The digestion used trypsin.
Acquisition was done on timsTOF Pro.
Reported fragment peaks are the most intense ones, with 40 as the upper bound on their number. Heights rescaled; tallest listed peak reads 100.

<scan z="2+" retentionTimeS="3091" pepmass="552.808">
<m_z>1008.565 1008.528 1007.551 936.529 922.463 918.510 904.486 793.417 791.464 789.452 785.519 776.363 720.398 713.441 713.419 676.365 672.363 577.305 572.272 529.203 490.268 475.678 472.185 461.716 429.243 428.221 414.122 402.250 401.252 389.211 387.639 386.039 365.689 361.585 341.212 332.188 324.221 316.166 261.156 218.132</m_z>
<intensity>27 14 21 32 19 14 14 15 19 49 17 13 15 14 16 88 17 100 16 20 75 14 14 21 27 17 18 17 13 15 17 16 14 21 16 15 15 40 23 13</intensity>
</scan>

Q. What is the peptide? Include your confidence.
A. {"PAFLVSPAFR": "99%"}

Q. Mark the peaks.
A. 261.16 = internal FL, 316.17 = b3, 401.25 = a4, 429.24 = b4, 490.27 = y4, 577.31 = y5, 676.37 = y6, 789.45 = y7, 918.51 = y8-H2O, 936.53 = y8, 1007.55 = y9

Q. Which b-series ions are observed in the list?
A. b3 and b4.